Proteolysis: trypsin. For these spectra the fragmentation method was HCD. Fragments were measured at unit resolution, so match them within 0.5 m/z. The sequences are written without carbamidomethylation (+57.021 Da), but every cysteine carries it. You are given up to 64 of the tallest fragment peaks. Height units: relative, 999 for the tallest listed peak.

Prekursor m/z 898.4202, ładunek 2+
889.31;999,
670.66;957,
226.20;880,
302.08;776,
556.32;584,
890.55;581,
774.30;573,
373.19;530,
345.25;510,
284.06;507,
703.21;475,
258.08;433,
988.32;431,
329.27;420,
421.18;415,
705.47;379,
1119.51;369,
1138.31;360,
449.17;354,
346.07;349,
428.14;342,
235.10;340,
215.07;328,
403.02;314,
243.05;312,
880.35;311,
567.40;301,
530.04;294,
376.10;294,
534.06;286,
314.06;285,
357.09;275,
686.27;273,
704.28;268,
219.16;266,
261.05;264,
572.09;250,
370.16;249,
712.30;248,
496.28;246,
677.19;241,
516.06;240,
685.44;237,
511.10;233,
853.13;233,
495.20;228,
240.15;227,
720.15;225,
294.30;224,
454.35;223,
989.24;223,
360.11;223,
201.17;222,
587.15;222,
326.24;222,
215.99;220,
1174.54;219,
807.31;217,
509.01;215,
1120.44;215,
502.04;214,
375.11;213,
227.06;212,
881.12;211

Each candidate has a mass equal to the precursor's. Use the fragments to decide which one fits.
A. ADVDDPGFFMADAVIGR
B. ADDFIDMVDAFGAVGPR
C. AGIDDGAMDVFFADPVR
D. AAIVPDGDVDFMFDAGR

B
b and y ions with a match: 3 for A, 12 for B, 3 for C and 2 for D.

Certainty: 0.99
Fragment assignments:
329.27,y3
428.14,y4
556.32,y6
703.21,y7
774.30,y8
988.32,y10
1119.51,y11
302.08,b3
449.17,b4
677.19,b6
685.44,y7-H2O
686.27,y7-NH3
284.06,b3-H2O
534.06,a5
704.28,y7 isotope
989.24,y10 isotope
1120.44,y11 isotope